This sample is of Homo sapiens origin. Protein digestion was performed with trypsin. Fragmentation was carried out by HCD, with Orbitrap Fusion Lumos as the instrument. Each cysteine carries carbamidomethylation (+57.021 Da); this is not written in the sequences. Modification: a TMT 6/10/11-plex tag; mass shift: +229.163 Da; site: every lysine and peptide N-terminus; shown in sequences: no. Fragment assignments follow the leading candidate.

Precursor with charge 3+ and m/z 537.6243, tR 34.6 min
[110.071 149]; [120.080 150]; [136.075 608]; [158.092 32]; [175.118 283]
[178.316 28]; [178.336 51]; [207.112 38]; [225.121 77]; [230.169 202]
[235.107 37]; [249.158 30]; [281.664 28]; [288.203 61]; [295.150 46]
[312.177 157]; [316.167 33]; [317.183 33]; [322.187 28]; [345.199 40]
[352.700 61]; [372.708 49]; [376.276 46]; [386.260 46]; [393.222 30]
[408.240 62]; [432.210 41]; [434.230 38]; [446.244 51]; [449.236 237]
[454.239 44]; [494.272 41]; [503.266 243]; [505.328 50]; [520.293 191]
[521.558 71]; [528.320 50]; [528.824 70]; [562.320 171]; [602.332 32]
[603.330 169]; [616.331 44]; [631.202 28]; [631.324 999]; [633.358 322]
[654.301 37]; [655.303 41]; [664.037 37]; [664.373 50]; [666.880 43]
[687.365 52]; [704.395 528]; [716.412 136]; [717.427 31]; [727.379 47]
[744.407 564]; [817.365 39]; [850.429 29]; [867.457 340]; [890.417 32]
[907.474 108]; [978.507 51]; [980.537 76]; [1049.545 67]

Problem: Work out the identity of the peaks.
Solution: 175.12 -> y1, 312.18 -> y2, 449.24 -> y3, 225.12 -> y3^2, 562.32 -> y4, 281.66 -> y4^2, 633.36 -> y5, 317.18 -> y5^2, 704.40 -> y6, 352.70 -> y6^2, 867.46 -> y7, 434.23 -> y7^2, 980.54 -> y8, 345.20 -> b1, 446.24 -> b2, 503.27 -> b3, 631.32 -> b4, 744.41 -> b5, 907.47 -> b6, 978.51 -> b7, 1049.55 -> b8, 158.09 -> y1-NH3, 295.15 -> y2-NH3, 432.21 -> y3-NH3, 616.33 -> y5-NH3, 687.37 -> y6-NH3, 850.43 -> y7-NH3, 727.38 -> b5-NH3, 603.33 -> a4, 716.41 -> a5, 207.11 -> internal-YA-CO, 235.11 -> internal-YA, 322.19 -> internal-ALH, 393.22 -> internal-AALH, 110.07 -> imm H, 136.08 -> imm Y, 230.17 -> intact tag

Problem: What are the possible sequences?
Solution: DTGQLYAALHHR
Confidence: very strong, 99%

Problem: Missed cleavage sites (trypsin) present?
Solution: No missed cleavages.